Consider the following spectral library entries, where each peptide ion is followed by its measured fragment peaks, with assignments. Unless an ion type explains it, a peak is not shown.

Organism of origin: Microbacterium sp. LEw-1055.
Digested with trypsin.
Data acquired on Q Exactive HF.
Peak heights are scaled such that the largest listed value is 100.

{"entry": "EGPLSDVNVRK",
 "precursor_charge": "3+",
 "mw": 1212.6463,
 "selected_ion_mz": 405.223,
 "peaks": [[84.04, 49, "immonium E-H2O"], [84.08, 33, "immonium K-NH3"], [86.10, 100, "immonium L/I"], [102.06, 15, "a1"], [129.10, 14, "y1-H2O"], [130.09, 12, "y1-NH3"], [147.11, 19, "y1"], [169.06, 19, "b2-H2O"], [266.11, 35, "b3-H2O"], [286.19, 4, "y2-NH3"], [303.21, 5, "y2"], [402.28, 15, "y3"], [413.20, 9, "internal PLSD"], [499.30, 22, "y4-NH3"], [516.33, 51, "y4"], [615.39, 23, "y5"], [730.42, 13, "y6"], [817.45, 15, "y7"]]}
Confidence in the match: near certain, 99%

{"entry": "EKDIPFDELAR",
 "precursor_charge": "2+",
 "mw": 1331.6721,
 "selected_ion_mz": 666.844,
 "peaks": [[175.12, 18, "y1"], [240.13, 36, "b2-H2O"], [258.14, 8, "b2"], [355.16, 22, "b3-H2O"], [373.17, 26, "b3"], [468.24, 5, "b4-H2O"], [488.28, 15, "y4"], [489.20, 4, "internal PFDE"], [830.41, 5, "y7-NH3"], [847.43, 100, "y7"]]}
Confidence in the match: near certain, 99%

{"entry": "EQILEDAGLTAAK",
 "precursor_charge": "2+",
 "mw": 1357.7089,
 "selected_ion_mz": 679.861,
 "peaks": [[102.06, 47, "a1"], [129.07, 89, "internal AG"], [129.10, 19, "y1-H2O"], [143.08, 22, "internal AA"], [147.11, 14, "y1"], [218.15, 13, "y2"], [240.10, 99, "b2-H2O"], [241.08, 19, "b2-NH3"], [258.11, 100, "b2"], [353.18, 72, "b3-H2O"], [390.23, 41, "y4"], [631.37, 18, "y7"], [746.40, 27, "y8"], [875.45, 53, "y9"], [988.53, 49, "y10"]]}
Confidence in the match: near certain, 99%

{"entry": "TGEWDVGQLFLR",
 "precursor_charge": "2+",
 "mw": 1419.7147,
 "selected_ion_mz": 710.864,
 "peaks": [[102.06, 25, "immonium E"], [120.08, 24, "immonium F"], [159.08, 38, "b2"], [159.09, 80, "immonium W"], [175.12, 40, "y1"], [288.12, 27, "b3"], [548.36, 25, "y4"], [733.43, 100, "y6"], [832.50, 76, "y7"], [947.53, 46, "y8"]]}
Confidence in the match: near certain, 99%